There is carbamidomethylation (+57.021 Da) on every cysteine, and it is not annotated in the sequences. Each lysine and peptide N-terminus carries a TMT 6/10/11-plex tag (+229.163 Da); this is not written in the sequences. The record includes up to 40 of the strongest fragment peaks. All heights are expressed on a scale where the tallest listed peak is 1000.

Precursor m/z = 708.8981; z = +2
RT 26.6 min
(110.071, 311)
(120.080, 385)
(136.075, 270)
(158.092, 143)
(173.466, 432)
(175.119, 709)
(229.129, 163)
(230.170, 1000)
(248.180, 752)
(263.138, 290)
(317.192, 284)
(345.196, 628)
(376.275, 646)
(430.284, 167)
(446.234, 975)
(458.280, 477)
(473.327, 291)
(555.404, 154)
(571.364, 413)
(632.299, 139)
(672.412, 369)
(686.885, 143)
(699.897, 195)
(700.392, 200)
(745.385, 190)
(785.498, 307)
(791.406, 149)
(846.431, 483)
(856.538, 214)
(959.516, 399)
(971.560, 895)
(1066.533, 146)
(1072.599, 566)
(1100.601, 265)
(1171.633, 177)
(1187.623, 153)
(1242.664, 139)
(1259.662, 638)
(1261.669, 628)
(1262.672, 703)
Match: DIITLADEAAR (99%)
Modified residues: only the fixed ones
Chemical formula: C58[13C]4H106N15[15N]O21
Matched intensity: 61%
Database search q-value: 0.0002
Observed mass: 1415.782 Da
What each peak is: y1-NH3 = 158.092 | y1 = 175.119 | y2-NH3 = 229.129 | intact tag = 230.170 | y3 = 317.192 | b1 = 345.196 | a2 = 430.284 | y4 = 446.234 | b2 = 458.280 | b3 = 571.364 | y6 = 632.299 | b4 = 672.412 | prec-H2O++ = 699.897 | prec-NH3++ = 700.392 | y7 = 745.385 | b5 = 785.498 | y8 = 846.431 | b6 = 856.538 | y9 = 959.516 | b7 = 971.560 | y10 = 1072.599 | b8 = 1100.601 | b9 = 1171.633 | b10 = 1242.664

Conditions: Species of origin: Thermochaetoides thermophila. Sample details: strain: CGMCC 3.17990; material: mycelium; medium: CCM medium; time: 3 days growth; temperature: 30, 50 and 55 °C mixed in one TMT set; fraction: 9. Protease: trypsin. How were the spectra acquired? On Q Exactive Plus, using HCD.